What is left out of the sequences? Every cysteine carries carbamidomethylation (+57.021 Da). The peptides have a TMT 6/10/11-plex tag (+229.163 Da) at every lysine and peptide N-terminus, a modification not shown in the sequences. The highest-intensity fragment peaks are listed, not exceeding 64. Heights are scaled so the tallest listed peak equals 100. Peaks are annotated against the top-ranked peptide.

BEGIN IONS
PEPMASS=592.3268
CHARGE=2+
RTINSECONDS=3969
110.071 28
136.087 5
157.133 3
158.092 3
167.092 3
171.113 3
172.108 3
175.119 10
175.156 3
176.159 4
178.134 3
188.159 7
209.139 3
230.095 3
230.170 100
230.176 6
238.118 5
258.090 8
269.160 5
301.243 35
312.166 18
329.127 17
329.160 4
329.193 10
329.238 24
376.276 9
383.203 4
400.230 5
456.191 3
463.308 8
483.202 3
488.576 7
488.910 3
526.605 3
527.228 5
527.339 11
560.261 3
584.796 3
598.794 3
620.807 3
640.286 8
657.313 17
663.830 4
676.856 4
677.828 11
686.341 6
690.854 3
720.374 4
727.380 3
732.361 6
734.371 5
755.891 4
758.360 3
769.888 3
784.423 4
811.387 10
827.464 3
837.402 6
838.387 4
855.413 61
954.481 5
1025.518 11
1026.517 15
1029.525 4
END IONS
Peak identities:
- y1 +R, 175.119
- y3 +PG, 329.193
- y4 +A, 400.230
- y5 +C, 560.261
- y6 +P, 657.313
- y6++, 329.160
- y7 +T, 758.360
- y8 +P, 855.413
- b1 +V, 329.238
- b3 +PT, 527.339
- b5 +PC, 784.423
- y1-NH3, 158.092
- y3-NH3, 312.166
- y4-NH3, 383.203
- y6-NH3, 640.286
- y8-H2O, 837.402
- y8-NH3, 838.387
- a1, 301.243
- internal-PCA, 329.127
- internal-PTPC, 456.191
- internal-PCAPG, 483.202
- internal-PTPCA, 527.228
- whole tag, 230.170
Top candidate: VPTPCAPGR
Confidence in the match: near certain
Chemical formula: C48[13C]4H87N14[15N]O14S | Calculated mass: 1182.6382 Da | Matched intensity: 60% | Bond coverage: 7 of 8 | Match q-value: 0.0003 | Neutral mass: 1182.639 Da | Order not fixed by the main ion series: P7-G8

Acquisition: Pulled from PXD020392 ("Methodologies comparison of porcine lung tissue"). The analysed material came from Sus scrofa domesticus. Sample conditions: material: lung tissue; tmt mix: control and hydrogen sulfide inhalation lung samples; fraction: fraction 4. Digest: trypsin. The instrument in this experiment was Orbitrap Fusion Lumos; ions were fragmented by HCD.